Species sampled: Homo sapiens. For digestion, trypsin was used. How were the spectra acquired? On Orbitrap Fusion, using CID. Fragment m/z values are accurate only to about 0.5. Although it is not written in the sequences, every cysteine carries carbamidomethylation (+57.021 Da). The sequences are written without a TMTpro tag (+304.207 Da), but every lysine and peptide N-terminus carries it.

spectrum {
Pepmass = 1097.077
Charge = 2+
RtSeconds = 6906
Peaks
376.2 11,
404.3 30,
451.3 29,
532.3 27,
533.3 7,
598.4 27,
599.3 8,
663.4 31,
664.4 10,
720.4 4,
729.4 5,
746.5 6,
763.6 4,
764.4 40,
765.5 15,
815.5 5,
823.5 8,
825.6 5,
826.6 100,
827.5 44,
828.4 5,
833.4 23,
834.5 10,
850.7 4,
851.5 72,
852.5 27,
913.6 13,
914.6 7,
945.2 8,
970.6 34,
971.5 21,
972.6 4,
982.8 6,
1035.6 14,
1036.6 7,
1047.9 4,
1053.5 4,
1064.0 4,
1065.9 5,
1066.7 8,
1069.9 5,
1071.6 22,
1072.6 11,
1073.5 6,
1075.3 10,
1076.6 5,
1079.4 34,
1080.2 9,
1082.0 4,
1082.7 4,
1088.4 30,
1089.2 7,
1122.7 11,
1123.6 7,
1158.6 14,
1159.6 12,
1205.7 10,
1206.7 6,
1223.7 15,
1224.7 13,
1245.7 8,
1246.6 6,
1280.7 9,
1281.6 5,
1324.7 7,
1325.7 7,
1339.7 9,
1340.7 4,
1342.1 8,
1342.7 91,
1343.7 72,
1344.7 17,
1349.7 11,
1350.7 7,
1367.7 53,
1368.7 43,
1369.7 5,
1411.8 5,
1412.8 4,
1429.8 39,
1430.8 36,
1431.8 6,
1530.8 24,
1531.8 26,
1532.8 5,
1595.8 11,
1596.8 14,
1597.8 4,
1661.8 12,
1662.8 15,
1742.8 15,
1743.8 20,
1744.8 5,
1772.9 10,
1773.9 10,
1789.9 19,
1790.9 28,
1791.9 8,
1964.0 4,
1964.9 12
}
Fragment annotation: y1 +K = 451.3, y2 +F = 598.4, y3 +M = 729.4, y4 +P = 826.6, y5 +S = 913.6, y6 +G = 970.6, y7 +T = 1071.6, y8 +S = 1158.6, y9 +S = 1245.7, y10 +P = 1342.7, y11 +S = 1429.8, y12 +T = 1530.8, y13 +M = 1661.8, y14 +Q = 1789.9, b1 +V = 404.3, b2 +Q = 532.3, b3 +M = 663.4, b4 +T = 764.4, b5 +S = 851.5, b7 +PS = 1035.6, b8 +S = 1122.7, b9 +T = 1223.7, b10 +G = 1280.7, b11 +S = 1367.7, b13 +PM = 1595.8, b14 +F = 1742.8, y7-H2O = 1053.5, y10-H2O = 1324.7, y11-H2O = 1411.8, y14-NH3 = 1772.9, b4-H2O = 746.5, b5-H2O = 833.4, b9-H2O = 1205.7, b11-H2O = 1349.7, a1 = 376.2, a5 = 823.5, a11 = 1339.7, precursor-H2O++ = 1088.4, b2 M+1 = 533.3, y2 M+1 = 599.3, b3 M+1 = 664.4, b4 M+1 = 765.5, y4 M+1 = 827.5, b5 M+1 = 852.5, y5 M+1 = 914.6, y6 M+1 = 971.5, b7 M+1 = 1036.6, y7 M+1 = 1072.6, b8 M+1 = 1123.6, y8 M+1 = 1159.6, b9 M+1 = 1224.7, y9 M+1 = 1246.6, b10 M+1 = 1281.6, y10 M+1 = 1343.7, b11 M+1 = 1368.7, y11 M+1 = 1430.8, y12 M+1 = 1531.8, y13 M+1 = 1662.8, b14 M+1 = 1743.8, y14-NH3 M+1 = 1773.9
Putative peptide: VQMTSPSSTGSPMFK [very high, 99%]
Mods: only the fixed ones; Molecular formula: C83[13C]14H159N19[15N]4O29S2; Calculated mass: 2192.1467 Da; Explained intensity: 81%; Bond coverage: 14 of 14; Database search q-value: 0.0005; Species: Homo sapiens; Neutral mass: 2192.139 Da